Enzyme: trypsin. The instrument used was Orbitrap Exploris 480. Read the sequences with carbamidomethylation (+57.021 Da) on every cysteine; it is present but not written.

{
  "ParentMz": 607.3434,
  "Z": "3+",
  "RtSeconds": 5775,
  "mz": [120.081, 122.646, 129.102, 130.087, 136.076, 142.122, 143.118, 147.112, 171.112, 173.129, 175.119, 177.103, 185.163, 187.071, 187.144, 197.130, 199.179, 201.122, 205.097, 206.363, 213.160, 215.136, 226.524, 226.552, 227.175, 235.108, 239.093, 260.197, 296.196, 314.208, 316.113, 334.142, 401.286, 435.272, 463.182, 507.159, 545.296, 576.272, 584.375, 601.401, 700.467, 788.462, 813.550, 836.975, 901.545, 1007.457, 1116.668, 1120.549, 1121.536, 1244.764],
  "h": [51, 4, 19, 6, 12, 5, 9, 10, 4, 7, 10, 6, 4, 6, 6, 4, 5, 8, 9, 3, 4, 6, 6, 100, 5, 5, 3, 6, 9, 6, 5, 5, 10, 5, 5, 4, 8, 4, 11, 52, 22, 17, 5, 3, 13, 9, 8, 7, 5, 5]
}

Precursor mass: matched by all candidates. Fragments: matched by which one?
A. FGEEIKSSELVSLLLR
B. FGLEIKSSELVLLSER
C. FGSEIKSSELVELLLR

A
The matched b and y ions number 14 for A, 3 for B and 4 for C.

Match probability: 99%
Annotation: Imm-F (120.08); internal SL-CO (173.13); y1 (175.12); a2 (177.10); internal LV-CO (185.16); internal GE (187.07); internal LL-CO (199.18); internal SL (201.12); b2 (205.10); internal LV (213.16); internal LL (227.18); internal SLL-H2O (296.20); internal SLL (314.21); internal GEE (316.11); b3 (334.14); y3 (401.29); b4 (463.18); b5 (576.27); y5-NH3 (584.38); y5 (601.40); y6 (700.47); y7 (813.55); y15++ (836.98); b9 (1007.46); y10 (1116.67); b10 (1120.55); y11 (1244.76)